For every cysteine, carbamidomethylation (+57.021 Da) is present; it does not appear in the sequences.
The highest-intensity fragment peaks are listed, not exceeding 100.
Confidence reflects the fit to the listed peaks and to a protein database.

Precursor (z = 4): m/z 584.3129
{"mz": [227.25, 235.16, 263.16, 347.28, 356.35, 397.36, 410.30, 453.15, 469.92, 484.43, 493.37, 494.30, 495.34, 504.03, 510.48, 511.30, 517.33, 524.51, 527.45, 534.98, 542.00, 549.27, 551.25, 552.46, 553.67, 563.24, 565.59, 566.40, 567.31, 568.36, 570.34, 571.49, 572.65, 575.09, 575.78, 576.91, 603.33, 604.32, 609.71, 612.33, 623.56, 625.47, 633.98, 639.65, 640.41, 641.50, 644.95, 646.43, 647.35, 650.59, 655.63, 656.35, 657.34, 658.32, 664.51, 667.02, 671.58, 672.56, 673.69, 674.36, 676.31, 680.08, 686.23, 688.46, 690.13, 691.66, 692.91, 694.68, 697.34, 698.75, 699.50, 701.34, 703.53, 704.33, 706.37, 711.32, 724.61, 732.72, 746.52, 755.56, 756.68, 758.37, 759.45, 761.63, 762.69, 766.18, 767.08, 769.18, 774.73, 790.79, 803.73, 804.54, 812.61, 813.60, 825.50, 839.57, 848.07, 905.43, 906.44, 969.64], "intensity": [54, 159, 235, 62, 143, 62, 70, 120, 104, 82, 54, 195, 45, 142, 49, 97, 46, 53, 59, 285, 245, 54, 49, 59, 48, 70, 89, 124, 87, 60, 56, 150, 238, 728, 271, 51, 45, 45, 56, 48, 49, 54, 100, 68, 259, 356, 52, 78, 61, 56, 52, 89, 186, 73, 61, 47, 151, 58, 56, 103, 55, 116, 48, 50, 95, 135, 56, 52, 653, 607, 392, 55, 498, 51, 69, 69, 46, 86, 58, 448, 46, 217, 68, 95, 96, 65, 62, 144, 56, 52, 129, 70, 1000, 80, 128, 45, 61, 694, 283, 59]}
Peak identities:
701.34: y7
534.98: y10(2+)
641.50: y12(2+)
698.75: y13(2+)
755.56: y14(2+)
812.61: y15(2+)
703.53: y20(3+)
227.25: b2
397.36: b4
511.30: b5
640.41: b6
711.32: b7
825.50: b8
633.98: b12(2+)
494.30: b5-NH3
484.43: y9(2+) or y5-NH3
495.34: b5-NH3 iso1
Peptide: LIAVNEANLDNVTHEEAVAALK 99%
PTMs: none; Chemical formula: C101H168N28O35; Share of listed intensity explained: 31%; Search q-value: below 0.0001

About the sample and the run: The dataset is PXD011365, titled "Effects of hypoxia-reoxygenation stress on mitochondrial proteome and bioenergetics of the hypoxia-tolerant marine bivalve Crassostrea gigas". The sample was prepared from Magallana gigas. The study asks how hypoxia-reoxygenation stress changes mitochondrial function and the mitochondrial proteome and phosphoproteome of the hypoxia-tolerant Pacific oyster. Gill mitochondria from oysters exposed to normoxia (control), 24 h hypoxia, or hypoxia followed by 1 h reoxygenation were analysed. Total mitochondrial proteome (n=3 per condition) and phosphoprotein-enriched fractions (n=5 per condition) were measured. Recorded for this sample: material: gill mitochondria; extract: phosphoprotein-enriched mitochondrial proteins. The sample was digested using trypsin. MS2 resolution: low (0.5 m/z tolerance).